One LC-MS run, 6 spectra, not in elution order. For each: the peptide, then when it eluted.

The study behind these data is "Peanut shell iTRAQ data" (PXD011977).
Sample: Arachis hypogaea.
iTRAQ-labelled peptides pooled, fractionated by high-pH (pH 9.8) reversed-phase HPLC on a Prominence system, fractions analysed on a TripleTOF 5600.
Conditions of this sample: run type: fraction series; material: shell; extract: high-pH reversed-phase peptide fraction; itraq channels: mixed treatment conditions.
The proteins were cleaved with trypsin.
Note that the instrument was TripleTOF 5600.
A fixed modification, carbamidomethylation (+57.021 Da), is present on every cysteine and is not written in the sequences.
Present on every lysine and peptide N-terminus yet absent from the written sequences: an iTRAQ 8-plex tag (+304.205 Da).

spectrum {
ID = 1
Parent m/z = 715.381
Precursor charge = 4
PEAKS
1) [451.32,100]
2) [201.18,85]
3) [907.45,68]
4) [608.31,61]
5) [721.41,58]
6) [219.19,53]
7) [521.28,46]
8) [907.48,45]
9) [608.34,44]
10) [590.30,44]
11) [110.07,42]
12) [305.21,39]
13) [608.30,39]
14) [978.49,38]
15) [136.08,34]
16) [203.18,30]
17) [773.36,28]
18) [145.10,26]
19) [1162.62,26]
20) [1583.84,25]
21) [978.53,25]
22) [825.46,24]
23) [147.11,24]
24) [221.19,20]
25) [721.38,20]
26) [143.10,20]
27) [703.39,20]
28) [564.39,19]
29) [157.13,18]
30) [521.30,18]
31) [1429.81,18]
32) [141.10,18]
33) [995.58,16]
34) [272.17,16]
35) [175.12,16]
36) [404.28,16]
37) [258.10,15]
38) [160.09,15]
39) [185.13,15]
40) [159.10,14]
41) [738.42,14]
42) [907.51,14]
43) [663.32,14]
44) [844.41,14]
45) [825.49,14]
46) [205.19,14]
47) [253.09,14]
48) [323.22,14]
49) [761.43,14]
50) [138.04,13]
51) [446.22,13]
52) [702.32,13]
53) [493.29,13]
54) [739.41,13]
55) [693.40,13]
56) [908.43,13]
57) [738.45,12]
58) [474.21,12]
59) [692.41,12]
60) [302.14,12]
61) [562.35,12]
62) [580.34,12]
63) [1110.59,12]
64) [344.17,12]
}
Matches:
1. TDSLADALAIAQHHDAVSGTEK - 99%
Fragment ions: y1 at 451.32; y4 at 738.42; y5 at 825.46; y7 at 995.58; y8 at 1110.59; b2 at 521.28; b3 at 608.31; b4 at 721.41; b6 at 907.48; b7 at 978.49; b9 at 1162.62; y2-H2O at 562.35; y6-NH3 at 907.51; y7-NH3 at 978.53; b3-H2O at 590.30; b4-H2O at 703.39; a2 at 493.29; imm H at 110.07; whole tag at 305.21
RT: 27.2 min

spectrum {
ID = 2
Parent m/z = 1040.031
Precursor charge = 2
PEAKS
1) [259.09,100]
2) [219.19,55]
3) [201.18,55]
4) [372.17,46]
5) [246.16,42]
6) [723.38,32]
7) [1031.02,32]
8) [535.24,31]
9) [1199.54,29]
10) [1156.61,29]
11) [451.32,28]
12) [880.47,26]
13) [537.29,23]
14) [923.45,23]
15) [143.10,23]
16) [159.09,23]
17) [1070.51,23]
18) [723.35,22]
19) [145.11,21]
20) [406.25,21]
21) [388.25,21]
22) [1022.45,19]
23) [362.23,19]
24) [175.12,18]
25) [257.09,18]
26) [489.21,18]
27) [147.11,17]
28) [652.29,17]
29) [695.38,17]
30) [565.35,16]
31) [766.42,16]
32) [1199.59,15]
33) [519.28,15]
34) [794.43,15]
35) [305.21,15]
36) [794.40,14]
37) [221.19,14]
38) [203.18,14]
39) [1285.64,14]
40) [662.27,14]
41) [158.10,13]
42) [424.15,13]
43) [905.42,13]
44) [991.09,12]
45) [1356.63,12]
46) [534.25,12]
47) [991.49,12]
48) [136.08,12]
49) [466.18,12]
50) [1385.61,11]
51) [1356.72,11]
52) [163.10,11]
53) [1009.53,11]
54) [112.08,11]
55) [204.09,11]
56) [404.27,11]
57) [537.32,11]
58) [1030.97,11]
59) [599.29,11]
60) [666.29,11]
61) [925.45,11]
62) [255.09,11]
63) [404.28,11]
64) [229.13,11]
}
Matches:
1. TMWAEFEWENK - 99%
Fragment ions: y1 at 451.32; y2 at 565.35; y4 at 880.47; y5 at 1009.53; y6 at 1156.61; y7 at 1285.64; b2 at 537.29; b3 at 723.38; b4 at 794.40; b5 at 923.45; b6 at 1070.51; b7 at 1199.59; y5-H2O at 991.49; b2-H2O at 519.28; a3 at 695.38; a4 at 766.42; precursor-H2O²⁺ at 1031.02; imm W at 159.09; whole tag at 305.21
RT: 38.6 min

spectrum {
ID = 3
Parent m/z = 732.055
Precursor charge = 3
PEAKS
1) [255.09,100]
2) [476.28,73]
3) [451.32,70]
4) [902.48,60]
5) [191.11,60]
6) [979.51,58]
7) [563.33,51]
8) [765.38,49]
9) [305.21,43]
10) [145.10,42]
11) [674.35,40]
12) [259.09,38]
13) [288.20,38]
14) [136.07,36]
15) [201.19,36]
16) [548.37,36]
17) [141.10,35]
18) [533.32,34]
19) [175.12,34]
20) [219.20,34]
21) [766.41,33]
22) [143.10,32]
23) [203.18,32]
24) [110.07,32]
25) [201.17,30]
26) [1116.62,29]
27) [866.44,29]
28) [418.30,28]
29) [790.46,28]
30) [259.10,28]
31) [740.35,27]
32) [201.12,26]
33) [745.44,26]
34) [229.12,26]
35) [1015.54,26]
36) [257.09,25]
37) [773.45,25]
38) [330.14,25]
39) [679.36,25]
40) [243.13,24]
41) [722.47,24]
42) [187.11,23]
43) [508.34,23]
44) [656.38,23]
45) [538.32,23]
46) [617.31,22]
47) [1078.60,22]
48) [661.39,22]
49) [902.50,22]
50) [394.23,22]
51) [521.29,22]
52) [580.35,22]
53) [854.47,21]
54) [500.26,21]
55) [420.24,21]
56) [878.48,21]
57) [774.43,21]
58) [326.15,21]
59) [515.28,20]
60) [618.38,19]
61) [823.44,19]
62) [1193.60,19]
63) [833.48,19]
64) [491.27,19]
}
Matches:
1. GNPTVEVDVTLSDGIFAR - 99%
Fragment ions: y1 at 175.12; y5 at 563.33; y7 at 765.38; y8 at 878.48; y9 at 979.51; y10 at 1078.60; y11 at 1193.60; b2 at 476.28; b5 at 773.45; b6 at 902.48; b4-H2O at 656.38; whole tag at 305.21
RT: 56.7 min

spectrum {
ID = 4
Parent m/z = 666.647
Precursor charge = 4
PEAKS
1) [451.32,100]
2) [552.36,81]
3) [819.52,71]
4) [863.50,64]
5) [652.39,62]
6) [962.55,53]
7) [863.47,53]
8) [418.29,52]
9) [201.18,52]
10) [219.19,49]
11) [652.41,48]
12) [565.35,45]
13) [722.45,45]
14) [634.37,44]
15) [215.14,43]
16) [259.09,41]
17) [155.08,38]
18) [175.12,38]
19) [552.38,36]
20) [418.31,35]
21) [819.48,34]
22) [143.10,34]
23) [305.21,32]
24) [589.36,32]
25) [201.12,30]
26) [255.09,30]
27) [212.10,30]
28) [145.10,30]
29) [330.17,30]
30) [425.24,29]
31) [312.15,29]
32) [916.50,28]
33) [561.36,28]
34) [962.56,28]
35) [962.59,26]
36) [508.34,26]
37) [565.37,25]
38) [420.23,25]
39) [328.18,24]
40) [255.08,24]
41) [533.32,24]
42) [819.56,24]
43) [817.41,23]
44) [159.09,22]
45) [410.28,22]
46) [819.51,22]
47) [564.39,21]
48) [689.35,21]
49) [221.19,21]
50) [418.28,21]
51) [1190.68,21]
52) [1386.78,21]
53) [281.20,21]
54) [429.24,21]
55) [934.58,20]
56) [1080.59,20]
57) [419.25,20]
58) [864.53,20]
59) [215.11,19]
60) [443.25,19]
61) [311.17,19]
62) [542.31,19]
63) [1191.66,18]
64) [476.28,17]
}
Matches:
1. IFSPNVLDITLVDLPGITK - 99%
Fragment ions: y1 at 451.32; y2 at 552.36; y5 at 819.52; b1 at 418.29; b2 at 565.37; b3 at 652.39; b5 at 863.50; b6 at 962.56; b8 at 1190.68; y8-NH3²⁺ at 565.35; b10-H2O at 1386.78; internal DIT-H2O at 312.15; internal VLD at 328.18; internal DIT at 330.17; internal VDLP at 425.24; internal LDIT at 443.25
RT: 59.0 min

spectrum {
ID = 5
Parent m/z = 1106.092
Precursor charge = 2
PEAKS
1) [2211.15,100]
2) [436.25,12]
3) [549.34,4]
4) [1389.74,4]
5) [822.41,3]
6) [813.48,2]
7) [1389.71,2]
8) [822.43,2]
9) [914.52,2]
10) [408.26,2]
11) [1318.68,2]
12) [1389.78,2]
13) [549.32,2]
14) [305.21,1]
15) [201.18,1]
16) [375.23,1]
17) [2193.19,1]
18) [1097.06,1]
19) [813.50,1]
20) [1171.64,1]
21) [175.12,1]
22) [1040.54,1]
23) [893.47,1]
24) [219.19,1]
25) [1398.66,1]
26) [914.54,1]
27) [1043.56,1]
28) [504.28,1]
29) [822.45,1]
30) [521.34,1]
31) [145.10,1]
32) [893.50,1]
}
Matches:
1. MIGTDAFQETPIVEVTR - 99%
Fragment ions: y1 at 175.12; y3 at 375.23; y4 at 504.28; y7 at 813.48; y8 at 914.54; y9 at 1043.56; y10 at 1171.64; y11 at 1318.68; y12 at 1389.74; b1 at 436.25; b2 at 549.34; b5 at 822.43; b6 at 893.47; b7 at 1040.54; a1 at 408.26; a2 at 521.34; precursor-H2O²⁺ at 1097.06; precursor at 2211.15; whole tag at 305.21
RT: 37.9 min

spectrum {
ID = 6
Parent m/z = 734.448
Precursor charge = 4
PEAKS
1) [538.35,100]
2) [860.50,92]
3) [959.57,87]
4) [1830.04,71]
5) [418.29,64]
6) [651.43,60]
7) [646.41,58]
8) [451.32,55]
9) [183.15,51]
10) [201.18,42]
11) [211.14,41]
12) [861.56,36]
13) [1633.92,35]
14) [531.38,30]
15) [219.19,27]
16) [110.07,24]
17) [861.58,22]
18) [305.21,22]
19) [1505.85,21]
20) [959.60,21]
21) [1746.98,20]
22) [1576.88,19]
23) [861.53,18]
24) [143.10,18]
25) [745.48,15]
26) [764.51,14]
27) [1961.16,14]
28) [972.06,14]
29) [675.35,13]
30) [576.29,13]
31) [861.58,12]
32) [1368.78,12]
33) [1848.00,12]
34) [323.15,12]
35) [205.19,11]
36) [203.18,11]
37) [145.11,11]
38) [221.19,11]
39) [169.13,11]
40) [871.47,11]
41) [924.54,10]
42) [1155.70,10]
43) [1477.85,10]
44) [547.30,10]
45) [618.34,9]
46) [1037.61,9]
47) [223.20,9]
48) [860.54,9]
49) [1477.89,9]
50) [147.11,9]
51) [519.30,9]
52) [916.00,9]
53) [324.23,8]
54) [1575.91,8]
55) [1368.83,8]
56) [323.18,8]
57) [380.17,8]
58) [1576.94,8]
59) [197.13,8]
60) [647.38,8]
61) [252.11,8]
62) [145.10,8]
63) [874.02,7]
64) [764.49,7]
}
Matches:
1. LIDVDVPVVGGHAGITILPLLSK - 99%
Fragment ions: y1 at 451.32; y2 at 538.35; y3 at 651.43; y4 at 764.51; y5 at 861.58; b1 at 418.29; b2 at 531.38; b3 at 646.41; b4 at 745.48; b5 at 860.50; b6 at 959.57; b8 at 1155.70; b11 at 1368.78; b12 at 1505.85; b13 at 1576.88; b14 at 1633.92; b15 at 1746.98; b15²⁺ at 874.02; b16²⁺ at 924.54; b17 at 1961.16; b18²⁺ at 1037.61; b16-H2O at 1830.04; b17-H2O²⁺ at 972.06; internal VP-CO at 169.13; internal LP-CO at 183.15; internal VP at 197.13; internal LP at 211.14; internal GGH at 252.11; internal ILP at 324.23; imm H at 110.07; whole tag at 305.21
RT: 54.4 min